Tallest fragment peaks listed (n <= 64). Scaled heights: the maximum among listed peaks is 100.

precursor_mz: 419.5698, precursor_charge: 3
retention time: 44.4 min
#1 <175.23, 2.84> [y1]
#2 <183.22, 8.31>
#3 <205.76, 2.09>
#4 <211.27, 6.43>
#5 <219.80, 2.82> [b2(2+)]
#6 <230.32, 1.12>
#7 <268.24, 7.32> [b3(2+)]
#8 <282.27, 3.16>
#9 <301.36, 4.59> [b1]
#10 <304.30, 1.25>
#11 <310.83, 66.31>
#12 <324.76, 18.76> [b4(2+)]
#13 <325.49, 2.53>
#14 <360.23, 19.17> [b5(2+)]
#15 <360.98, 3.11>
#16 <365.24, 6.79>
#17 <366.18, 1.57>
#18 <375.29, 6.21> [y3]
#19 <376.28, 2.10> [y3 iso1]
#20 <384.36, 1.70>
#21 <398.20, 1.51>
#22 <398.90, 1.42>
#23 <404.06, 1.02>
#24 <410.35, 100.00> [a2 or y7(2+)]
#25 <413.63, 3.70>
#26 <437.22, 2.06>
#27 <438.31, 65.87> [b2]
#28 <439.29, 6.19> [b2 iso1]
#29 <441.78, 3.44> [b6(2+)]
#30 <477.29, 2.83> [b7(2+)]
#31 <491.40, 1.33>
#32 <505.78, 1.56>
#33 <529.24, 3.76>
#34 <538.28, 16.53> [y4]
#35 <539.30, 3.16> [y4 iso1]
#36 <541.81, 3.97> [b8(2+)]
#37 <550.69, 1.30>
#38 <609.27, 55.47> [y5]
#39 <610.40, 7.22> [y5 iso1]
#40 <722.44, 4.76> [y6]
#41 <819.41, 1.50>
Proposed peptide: (+229.16)-AHPLAYAER - 99%
Modifications: a TMT 6/10/11-plex tag on the N-terminus
Monoisotopic mass: 1255.6876 Da
Matched intensity: 73%
Bonds covered: 8 of 8
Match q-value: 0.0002
Protein: ornithine carbamoyltransferase (PAPYR_1385, A0ABQ8UXT3)
Residues: 28-36
Taxon: Paratrimastix pyriformis
Stretches of unproven order: none

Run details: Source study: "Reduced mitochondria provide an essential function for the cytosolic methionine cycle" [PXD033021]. The sample was taken from Paratrimastix pyriformis. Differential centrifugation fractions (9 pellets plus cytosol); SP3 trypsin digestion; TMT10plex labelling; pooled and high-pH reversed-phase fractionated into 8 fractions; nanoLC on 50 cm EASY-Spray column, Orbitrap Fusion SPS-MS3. Conditions of this sample: material: cells; tmt channels: differential centrifugation subcellular fractions (LOPIT). Proteins were cut into peptides with trypsin. Which instrument and fragmentation? Orbitrap Fusion and CID. Low-resolution MS/MS; allow 0.5 m/z on fragment masses.